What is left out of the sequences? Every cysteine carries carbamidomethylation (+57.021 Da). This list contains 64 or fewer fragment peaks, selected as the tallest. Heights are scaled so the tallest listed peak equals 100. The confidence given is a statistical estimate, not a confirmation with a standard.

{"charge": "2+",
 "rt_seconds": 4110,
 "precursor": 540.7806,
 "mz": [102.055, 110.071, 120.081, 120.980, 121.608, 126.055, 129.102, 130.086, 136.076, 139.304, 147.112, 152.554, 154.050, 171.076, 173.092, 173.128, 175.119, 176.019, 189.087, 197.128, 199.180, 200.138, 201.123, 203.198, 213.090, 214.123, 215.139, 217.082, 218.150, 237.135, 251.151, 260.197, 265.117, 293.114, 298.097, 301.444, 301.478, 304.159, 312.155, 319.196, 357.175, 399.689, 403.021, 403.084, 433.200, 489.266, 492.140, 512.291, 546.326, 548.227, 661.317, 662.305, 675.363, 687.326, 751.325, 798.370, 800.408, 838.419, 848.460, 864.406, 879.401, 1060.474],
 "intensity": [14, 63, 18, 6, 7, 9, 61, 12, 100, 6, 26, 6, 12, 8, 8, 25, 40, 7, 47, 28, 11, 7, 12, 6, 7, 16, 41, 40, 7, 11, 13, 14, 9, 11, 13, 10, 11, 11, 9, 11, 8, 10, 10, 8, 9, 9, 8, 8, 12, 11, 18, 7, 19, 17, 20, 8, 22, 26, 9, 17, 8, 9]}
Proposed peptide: ELYENLTAK (99%)
Chemical formula: C48H77N11O17
Precursor error: -3.0 ppm
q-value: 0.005
Interpreted peaks: 102.06 is a1 | 129.10 is y1-18 | 130.09 is y1-17 | 136.08 is Imm-Y | 147.11 is y1 | 200.14 is y2-18 | 201.12 is y2-17 | 215.14 is a2 | 218.15 is y2 | 319.20 is y3 | 357.18 is internal ENL | 546.33 is y5 | 675.36 is y6 | 838.42 is y7

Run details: The sample under study is from Sus scrofa domesticus. enzyme=trypsin. How were the spectra acquired? On Q Exactive HF, using HCD.